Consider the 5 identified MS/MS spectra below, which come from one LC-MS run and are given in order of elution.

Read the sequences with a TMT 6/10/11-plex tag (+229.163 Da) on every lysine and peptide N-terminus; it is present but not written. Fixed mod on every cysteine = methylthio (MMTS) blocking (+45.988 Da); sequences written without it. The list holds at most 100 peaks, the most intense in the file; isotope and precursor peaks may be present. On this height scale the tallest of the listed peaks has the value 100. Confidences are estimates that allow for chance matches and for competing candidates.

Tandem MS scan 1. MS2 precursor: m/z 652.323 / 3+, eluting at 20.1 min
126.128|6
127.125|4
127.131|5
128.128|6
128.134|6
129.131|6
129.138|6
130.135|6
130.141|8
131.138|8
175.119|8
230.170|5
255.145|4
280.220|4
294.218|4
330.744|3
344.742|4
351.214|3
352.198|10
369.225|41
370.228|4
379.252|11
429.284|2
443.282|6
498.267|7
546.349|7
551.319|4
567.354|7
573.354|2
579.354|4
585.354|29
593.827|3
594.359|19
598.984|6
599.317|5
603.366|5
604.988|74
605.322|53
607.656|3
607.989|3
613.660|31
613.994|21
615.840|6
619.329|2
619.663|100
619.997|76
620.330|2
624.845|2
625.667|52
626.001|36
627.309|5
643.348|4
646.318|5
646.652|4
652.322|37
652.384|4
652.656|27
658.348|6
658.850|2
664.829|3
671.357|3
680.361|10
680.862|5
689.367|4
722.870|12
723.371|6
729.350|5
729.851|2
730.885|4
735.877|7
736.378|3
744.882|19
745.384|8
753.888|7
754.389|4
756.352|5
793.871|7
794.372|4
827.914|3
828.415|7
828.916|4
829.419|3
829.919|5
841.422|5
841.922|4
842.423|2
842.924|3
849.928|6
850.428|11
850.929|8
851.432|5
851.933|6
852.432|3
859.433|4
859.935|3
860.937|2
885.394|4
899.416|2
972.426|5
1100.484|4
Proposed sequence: KTS[+79.9663]QSEEEEPPR
Confidence in the match: 98%
Chemical formula: C73[13C]8H134N19[15N]2O32P; Calculated mass: 1953.9450 Da; Share of listed intensity explained: 49%; From protein: [F-actin]-monooxygenase MICAL3 (Mical3, Q8CJ19); Neutral mass: 1953.947 Da
Fragment matches: {"175.119": "y1", "369.225": "y3", "498.267": "y4", "627.309": "y5", "756.352": "y6", "885.394": "y7", "972.426": "y8", "1100.484": "y9", "294.218": "b1++", "344.742": "b2++", "664.829": "b7++", "729.350": "b8++", "793.871": "b9++", "255.145": "y2-NH3", "351.214": "y3-H2O", "352.198": "y3-NH3", "379.252": "b3-H3PO4++", "443.282": "b4-H3PO4++", "551.319": "b6-H3PO4++", "615.840": "b7-H3PO4++", "680.361": "b8-H3PO4++", "744.882": "b9-H3PO4++", "619.663": "precursor-H3PO4+++", "646.318": "precursor-H2O+++", "652.322": "precursor+++", "230.170": "whole tag", "126.128": "reporter", "127.125": "reporter", "127.131": "reporter", "128.128": "reporter", "128.134": "reporter", "129.131": "reporter", "129.138": "reporter", "130.135": "reporter", "130.141": "reporter", "131.138": "reporter", "370.228": "y3 isotope", "619.997": "precursor-H3PO4+++ isotope", "620.330": "precursor-H3PO4+++ 2nd isotope", "646.652": "precursor-H2O+++ isotope", "652.656": "precursor+++ isotope", "680.862": "b8-H3PO4++ isotope", "729.851": "b8++ isotope", "745.384": "b9-H3PO4++ isotope", "794.372": "b9++ isotope"}

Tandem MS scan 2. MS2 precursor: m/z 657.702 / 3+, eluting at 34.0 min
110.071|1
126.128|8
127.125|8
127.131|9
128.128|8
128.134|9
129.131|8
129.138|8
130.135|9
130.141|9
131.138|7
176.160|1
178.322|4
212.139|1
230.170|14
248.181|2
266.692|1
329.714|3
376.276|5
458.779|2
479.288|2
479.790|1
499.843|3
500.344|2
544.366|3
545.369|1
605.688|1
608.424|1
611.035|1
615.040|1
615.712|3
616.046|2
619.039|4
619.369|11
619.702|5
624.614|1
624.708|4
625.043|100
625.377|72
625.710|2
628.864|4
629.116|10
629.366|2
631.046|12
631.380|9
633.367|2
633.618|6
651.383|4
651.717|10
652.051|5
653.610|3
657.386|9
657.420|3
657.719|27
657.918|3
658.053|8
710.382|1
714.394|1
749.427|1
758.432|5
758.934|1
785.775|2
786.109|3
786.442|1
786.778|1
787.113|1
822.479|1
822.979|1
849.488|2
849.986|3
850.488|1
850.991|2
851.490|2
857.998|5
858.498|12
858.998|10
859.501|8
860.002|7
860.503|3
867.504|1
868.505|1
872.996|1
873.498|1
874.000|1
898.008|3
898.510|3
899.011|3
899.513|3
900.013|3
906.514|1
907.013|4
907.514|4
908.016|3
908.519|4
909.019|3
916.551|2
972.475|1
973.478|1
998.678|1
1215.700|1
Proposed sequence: AKEELGEGS[+79.9663]RK
Confidence in the match: 90%
Chemical formula: C73[13C]12H147N19[15N]3O28P; Calculated mass: 1970.0806 Da; Share of listed intensity explained: 50%; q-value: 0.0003; From protein: Trimeric intracellular cation channel type A (Tmem38a, Q3TMP8); Neutral mass: 1970.084 Da
Fragment matches: {"376.276": "y1", "266.692": "y2++", "916.551": "b4", "458.779": "b4++", "1215.700": "b7", "329.714": "y4-H3PO4++", "479.288": "y7-H3PO4++", "749.427": "b10-H3PO4++", "625.043": "precursor-H3PO4+++", "230.170": "whole tag", "126.128": "reporter", "127.125": "reporter", "127.131": "reporter", "128.128": "reporter", "128.134": "reporter", "129.131": "reporter", "129.138": "reporter", "130.135": "reporter", "130.141": "reporter", "131.138": "reporter", "479.790": "y7-H3PO4++ isotope", "625.377": "precursor-H3PO4+++ isotope", "625.710": "precursor-H3PO4+++ 2nd isotope"}

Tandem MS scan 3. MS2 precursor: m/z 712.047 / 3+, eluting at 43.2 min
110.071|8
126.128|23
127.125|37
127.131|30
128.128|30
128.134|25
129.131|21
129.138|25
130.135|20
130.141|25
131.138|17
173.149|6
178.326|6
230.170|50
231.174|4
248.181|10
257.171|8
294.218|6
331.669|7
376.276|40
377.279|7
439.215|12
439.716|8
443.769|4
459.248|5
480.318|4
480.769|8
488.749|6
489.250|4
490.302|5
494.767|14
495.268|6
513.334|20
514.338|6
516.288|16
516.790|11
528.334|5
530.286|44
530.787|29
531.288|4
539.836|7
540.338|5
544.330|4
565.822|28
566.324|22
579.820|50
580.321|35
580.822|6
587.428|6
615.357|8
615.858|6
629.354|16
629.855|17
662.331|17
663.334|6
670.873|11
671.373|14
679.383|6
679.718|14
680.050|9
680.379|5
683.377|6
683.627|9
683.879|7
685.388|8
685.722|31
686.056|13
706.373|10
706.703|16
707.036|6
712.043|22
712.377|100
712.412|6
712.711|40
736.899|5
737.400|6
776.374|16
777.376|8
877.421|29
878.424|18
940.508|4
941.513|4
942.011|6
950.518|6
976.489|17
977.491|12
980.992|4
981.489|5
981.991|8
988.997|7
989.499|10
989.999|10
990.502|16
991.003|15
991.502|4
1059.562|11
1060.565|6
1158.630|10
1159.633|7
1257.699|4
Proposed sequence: KSY[+79.9663]AAVVTNCHK
Confidence in the match: 99%
Chemical formula: C82[13C]12H156N20[15N]3O26PS2; Calculated mass: 2133.1085 Da; Share of listed intensity explained: 65%; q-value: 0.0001; Neutral mass: 2133.119 Da
Fragment matches: {"376.276": "y1", "513.334": "y2", "257.171": "y2++", "662.331": "y3", "331.669": "y3++", "776.374": "y4", "877.421": "y5", "439.215": "y5++", "976.489": "y6", "488.749": "y6++", "587.428": "b1", "294.218": "b1++", "459.248": "b3++", "494.767": "b4++", "1059.562": "b5", "530.286": "b5++", "1158.630": "b6", "579.820": "b6++", "1257.699": "b7", "629.354": "b7++", "736.899": "b9++", "670.873": "b8-H2O++", "679.383": "precursor-H3PO4+++", "706.373": "precursor-NH3+++", "712.043": "precursor+++", "110.071": "imm H", "230.170": "whole tag", "126.128": "reporter", "127.125": "reporter", "127.131": "reporter", "128.128": "reporter", "128.134": "reporter", "129.131": "reporter", "129.138": "reporter", "130.135": "reporter", "130.141": "reporter", "131.138": "reporter", "231.174": "whole tag isotope", "377.279": "y1 isotope", "439.716": "y5++ isotope", "489.250": "y6++ isotope", "495.268": "b4++ isotope", "514.338": "y2 isotope", "530.787": "b5++ isotope", "531.288": "b5++ 2nd isotope", "580.321": "b6++ isotope", "580.822": "b6++ 2nd isotope", "629.855": "b7++ isotope", "663.334": "y3 isotope", "671.373": "b8-H2O++ isotope", "706.703": "precursor-NH3+++ isotope", "707.036": "precursor-NH3+++ 2nd isotope", "737.400": "b9++ isotope", "777.376": "y4 isotope", "878.424": "y5 isotope", "977.491": "y6 isotope", "1060.565": "b5 isotope", "1159.633": "b6 isotope"}

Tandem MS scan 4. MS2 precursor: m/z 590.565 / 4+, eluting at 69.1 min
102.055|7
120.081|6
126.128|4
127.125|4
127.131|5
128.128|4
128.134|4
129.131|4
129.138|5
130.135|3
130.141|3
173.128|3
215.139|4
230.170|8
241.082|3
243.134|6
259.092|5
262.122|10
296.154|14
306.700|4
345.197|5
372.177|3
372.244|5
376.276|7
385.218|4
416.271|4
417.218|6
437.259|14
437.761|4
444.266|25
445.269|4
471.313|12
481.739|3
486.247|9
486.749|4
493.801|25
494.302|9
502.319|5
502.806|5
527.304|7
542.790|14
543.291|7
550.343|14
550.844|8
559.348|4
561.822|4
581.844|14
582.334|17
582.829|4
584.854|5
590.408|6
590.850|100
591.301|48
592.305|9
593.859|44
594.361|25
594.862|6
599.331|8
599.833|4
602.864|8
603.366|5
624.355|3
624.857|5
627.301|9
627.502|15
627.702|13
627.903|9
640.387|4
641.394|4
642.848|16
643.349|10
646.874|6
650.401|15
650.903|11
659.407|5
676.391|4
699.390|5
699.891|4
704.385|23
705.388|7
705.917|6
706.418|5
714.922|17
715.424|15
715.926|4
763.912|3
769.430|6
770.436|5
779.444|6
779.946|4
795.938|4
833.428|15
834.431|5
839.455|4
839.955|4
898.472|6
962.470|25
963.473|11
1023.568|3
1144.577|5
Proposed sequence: DVM[+15.9949]LEELSLLTNRGS[+79.9663]K
Confidence in the match: 98%
Chemical formula: C92[13C]8H174N23[15N]2O35PS; Calculated mass: 2358.2272 Da; Share of listed intensity explained: 58%; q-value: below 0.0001; From protein: Myozenin-1 (Myoz1, Q9JK37); Neutral mass: 2358.231 Da
Fragment matches: {"376.276": "y1", "486.247": "y6++", "542.790": "y7++", "599.331": "y8++", "642.848": "y9++", "699.390": "y10++", "763.912": "y11++", "345.197": "b1", "444.266": "b2", "704.385": "b4", "833.428": "b5", "962.470": "b6", "502.319": "y3-H3PO4", "437.259": "y6-H3PO4++", "493.801": "y7-H3PO4++", "550.343": "y8-H3PO4++", "593.859": "y9-H3PO4++", "650.401": "y10-H3PO4++", "714.922": "y11-H3PO4++", "779.444": "y12-H3PO4++", "527.304": "b3-CH4SO", "640.387": "b4-CH4SO", "769.430": "b5-CH4SO", "898.472": "b6-CH4SO", "1144.577": "b8-H2O", "416.271": "a2", "676.391": "a4", "215.139": "LT internal", "241.082": "EE-H2O internal", "243.134": "LE internal", "259.092": "EE internal", "372.177": "LEE internal", "102.055": "imm E", "230.170": "whole tag", "126.128": "reporter", "127.125": "reporter", "127.131": "reporter", "128.128": "reporter", "128.134": "reporter", "129.131": "reporter", "129.138": "reporter", "130.135": "reporter", "130.141": "reporter", "437.761": "y6-H3PO4++ isotope", "445.269": "b2 isotope", "486.749": "y6++ isotope", "494.302": "y7-H3PO4++ isotope", "543.291": "y7++ isotope", "550.844": "y8-H3PO4++ isotope", "594.361": "y9-H3PO4++ isotope", "594.862": "y9-H3PO4++ 2nd isotope", "599.833": "y8++ isotope", "643.349": "y9++ isotope", "650.903": "y10-H3PO4++ isotope", "699.891": "y10++ isotope", "705.388": "b4 isotope", "715.424": "y11-H3PO4++ isotope", "715.926": "y11-H3PO4++ 2nd isotope", "770.436": "b5-CH4SO isotope", "779.946": "y12-H3PO4++ isotope", "834.431": "b5 isotope", "963.473": "b6 isotope"}

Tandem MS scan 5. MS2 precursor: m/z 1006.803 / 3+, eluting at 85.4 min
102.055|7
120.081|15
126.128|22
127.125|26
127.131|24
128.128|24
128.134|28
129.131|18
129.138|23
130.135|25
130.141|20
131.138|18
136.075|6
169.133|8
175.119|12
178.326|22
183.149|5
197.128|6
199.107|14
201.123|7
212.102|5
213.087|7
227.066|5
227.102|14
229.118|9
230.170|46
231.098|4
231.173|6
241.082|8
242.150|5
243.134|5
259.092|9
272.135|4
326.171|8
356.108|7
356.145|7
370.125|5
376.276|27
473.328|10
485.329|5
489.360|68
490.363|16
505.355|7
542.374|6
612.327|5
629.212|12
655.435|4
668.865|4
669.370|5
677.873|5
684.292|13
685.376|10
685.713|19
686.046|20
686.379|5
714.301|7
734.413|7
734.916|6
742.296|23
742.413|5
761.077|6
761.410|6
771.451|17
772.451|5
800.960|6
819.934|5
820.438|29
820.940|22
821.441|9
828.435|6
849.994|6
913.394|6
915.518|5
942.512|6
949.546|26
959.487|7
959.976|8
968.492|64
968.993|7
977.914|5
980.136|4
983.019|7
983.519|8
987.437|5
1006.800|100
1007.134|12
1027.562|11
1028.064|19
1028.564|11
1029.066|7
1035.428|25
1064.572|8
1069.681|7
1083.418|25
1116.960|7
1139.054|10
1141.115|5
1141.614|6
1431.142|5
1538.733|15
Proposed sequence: CCTLPEDQRLPCVEDYLSAILNR
Confidence in the match: 99%
Chemical formula: C123[13C]4H209N32[15N]O39S6; Calculated mass: 3017.3814 Da; Share of listed intensity explained: 52%; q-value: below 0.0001; From protein: Albumin (Alb, P07724); Neutral mass: 3017.387 Da
Fragment matches: {"175.119": "y1", "949.546": "y8", "1064.572": "y9", "1538.733": "y13", "968.492": "y16++", "1139.054": "y19++", "629.212": "b3", "742.296": "b4", "1083.418": "b7", "684.292": "b9++", "913.394": "b13++", "977.914": "b14++", "1035.428": "b15++", "1116.960": "b16++", "272.135": "y2-NH3", "959.487": "y16-H2O++", "959.976": "y16-NH3++", "714.301": "a4", "1006.800": "precursor+++", "102.055": "imm E", "136.075": "imm Y", "230.170": "whole tag", "126.128": "reporter", "127.125": "reporter", "127.131": "reporter", "128.128": "reporter", "128.134": "reporter", "129.131": "reporter", "129.138": "reporter", "130.135": "reporter", "130.141": "reporter", "131.138": "reporter", "231.173": "whole tag isotope", "968.993": "y16++ isotope", "1007.134": "precursor+++ isotope"}

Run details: Sample source (organism): Mus musculus. The study asks how the natural compound Corylin delays aging in mice, using proteome, phosphoproteome and lysine acetylome profiling of quadriceps, kidney and liver from male and female mice. Young, aged, and aged Corylin-treated mice are compared, with samples multiplexed by TMT 10-plex labeling alongside a pooled reference channel. These runs are the phosphoproteome part. Recorded for this sample: strain: C57BL/6J; material: quadriceps muscle; extract: TiO2 phosphopeptide enrichment (acetyl-lysine flow-through); sex: male; mixed groups: young, aged, aged + Corylin, pooled reference. Enzymatic digestion was performed using trypsin. Run on Orbitrap Fusion Lumos.